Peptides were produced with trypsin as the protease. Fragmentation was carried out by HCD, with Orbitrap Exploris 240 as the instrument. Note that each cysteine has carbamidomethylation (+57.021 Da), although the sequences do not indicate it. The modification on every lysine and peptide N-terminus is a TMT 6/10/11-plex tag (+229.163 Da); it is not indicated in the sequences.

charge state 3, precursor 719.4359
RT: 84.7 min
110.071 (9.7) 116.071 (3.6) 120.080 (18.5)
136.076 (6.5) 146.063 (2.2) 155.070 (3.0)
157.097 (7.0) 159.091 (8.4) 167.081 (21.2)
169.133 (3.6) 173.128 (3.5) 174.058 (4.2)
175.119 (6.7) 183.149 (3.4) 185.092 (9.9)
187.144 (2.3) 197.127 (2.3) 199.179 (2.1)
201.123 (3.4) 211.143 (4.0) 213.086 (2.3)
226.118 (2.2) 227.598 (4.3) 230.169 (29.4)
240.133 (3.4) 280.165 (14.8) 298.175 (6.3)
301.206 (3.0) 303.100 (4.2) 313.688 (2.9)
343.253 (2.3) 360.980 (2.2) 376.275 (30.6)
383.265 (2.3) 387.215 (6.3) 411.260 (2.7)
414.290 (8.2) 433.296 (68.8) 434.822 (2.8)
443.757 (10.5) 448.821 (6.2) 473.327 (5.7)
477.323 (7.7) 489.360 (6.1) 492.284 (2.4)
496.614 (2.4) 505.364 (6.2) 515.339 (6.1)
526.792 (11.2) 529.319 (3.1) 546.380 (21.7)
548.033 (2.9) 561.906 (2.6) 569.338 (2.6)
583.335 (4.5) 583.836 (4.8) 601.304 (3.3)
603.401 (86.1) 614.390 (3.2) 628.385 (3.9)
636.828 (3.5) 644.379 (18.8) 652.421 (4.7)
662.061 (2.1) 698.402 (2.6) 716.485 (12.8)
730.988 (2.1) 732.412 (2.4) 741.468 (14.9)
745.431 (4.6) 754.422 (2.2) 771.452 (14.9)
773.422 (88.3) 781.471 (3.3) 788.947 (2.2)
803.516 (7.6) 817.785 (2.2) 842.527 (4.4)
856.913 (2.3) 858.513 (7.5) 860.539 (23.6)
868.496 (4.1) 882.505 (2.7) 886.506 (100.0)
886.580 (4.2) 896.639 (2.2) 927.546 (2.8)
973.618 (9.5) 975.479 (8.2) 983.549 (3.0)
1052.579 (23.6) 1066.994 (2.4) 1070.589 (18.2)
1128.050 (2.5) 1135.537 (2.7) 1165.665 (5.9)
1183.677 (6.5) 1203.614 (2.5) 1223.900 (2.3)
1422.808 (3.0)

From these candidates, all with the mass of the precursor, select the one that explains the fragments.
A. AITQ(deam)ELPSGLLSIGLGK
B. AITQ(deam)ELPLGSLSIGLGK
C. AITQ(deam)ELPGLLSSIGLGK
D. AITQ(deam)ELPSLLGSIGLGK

AITQ(deam)ELPSLLGSIGLGK, candidate D.

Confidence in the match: 0.99
Peaks accounted for: 886.51: b6, 773.42: b5, 603.40: y4, 433.30: y2, 376.28: y1, 230.17: intact tag, 1052.58: b8-H2O, 860.54: y7, 546.38: y3, 167.08: int. PS-H2O, 644.38: b4, 1070.59: b8, 280.17: int. LPS-H2O, 716.49: y5, 185.09: int. PS, 973.62: y8, 414.29: b2, 803.52: y6, 858.51: a6, 157.10: int. PS-CO, 1183.68: b9, 298.18: int. LPS, 515.34: b3, 1165.67: b9-H2O, 745.43: a5, 842.53: y7-H2O, 868.50: b6-H2O, 211.14: int. LP, 173.13: int. SL-CO, 183.15: int. LP-CO, 201.12: int. SL, 301.21: b1, 1422.81: b12-H2O, 983.55: b7, 411.26: int. LPSL